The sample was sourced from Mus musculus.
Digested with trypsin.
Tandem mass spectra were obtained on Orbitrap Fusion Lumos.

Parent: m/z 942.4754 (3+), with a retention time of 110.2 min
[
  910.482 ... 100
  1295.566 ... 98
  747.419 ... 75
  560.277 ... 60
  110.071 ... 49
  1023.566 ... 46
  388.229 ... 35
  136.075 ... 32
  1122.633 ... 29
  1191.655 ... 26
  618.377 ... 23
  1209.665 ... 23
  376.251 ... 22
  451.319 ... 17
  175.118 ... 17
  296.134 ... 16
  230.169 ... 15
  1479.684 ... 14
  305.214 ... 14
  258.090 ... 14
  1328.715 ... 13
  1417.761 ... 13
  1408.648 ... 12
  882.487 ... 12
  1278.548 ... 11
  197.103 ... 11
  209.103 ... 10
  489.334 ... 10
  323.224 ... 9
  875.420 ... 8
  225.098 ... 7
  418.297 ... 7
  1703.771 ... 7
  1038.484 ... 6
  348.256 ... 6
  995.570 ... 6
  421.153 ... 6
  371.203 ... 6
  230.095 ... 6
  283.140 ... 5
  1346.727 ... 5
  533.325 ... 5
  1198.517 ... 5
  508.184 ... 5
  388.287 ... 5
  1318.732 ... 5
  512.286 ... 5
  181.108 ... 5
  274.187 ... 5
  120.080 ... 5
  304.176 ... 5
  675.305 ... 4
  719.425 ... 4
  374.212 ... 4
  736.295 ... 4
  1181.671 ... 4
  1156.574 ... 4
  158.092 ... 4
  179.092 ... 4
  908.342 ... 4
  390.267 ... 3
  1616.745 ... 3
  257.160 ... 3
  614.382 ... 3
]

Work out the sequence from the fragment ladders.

With m/z 942.4754 and charge 3+, the precursor has a neutral mass of 2824.404 Da.

Reading from the C-terminal end, the y series starts at water plus a proton (19.018):
y1 175.118: +156.100 = R
y2 274.187: +99.069 = V
y3 388.229: +114.042 = N
y5 560.277: +172.048 = possibly D + G (order not shown)
y6 675.305: +115.028 = D
y8 875.420: +200.115 = possibly L/I + S, or T + V (order not shown)
y9 1038.484: +163.064 = Y
y10 1198.517: +160.033 = C(+57.02)
y11 1295.566: +97.049 = P
y12 1408.648: +113.082 = L/I
y13 1479.684: +71.036 = A
y14 1616.745: +137.061 = H
y15 1703.771: +87.026 = S
Remaining mass between the last y ion and MH+: 1121.64 = a stretch that the mass alone does not identify

b series, read from the N-terminus, beginning at a proton (1.007):
b1 376.251: +375.244 = A with the terminal +304.21
b2 489.334: +113.083 = L/I
b3 618.377: +129.043 = E
b4 747.419: +129.042 = E
b5 910.482: +163.063 = Y
b6 1023.566: +113.084 = L/I
b7 1122.633: +99.067 = V
b8 1209.665: +87.032 = S
b9 1346.727: +137.062 = H
b10 1417.761: +71.034 = A

The steps fix (+304.21)-ALEEYLVSHALPC(+57.02)Y(200.115 Da)D(172.048 Da)NVR, where a mass stands for residues that they leave open. Read L as L or I.

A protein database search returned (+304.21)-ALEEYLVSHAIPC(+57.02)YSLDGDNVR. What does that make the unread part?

The gap of 200.115 is SL, calculated 200.116.
The gap of 172.048 is GD, calculated 172.048.
Total: 2824.403 Da calculated, 2824.404 Da from the precursor.

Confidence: 0.99
Peaks accounted for:
mz,ion
175.12,y1
274.19,y2
388.23,y3
560.28,y5
675.31,y6
875.42,y8
1038.48,y9
1198.52,y10
1295.57,y11
1408.65,y12
1479.68,y13
1616.75,y14
1703.77,y15
376.25,b1
489.33,b2
618.38,b3
747.42,b4
910.48,b5
1023.57,b6
1122.63,b7
1209.67,b8
1346.73,b9
1417.76,b10
158.09,y1-NH3
257.16,y2-NH3
371.20,y3-NH3
1278.55,y11-NH3
1191.66,b8-H2O
1328.72,b9-H2O
348.26,a1
719.43,a4
882.49,a5
995.57,a6
1181.67,a8
1318.73,a9
181.11,int HA-CO
197.10,int SH-CO
209.10,int HA
225.10,int SH
230.10,int PC(+57.02)-CO
258.09,int PC(+57.02)
296.13,int SHA
421.15,int PC(+57.02)Y
508.18,int PC(+57.02)YS
736.30,int PC(+57.02)YSLD
110.07,Imm-H
136.08,Imm-Y
305.21,intact tag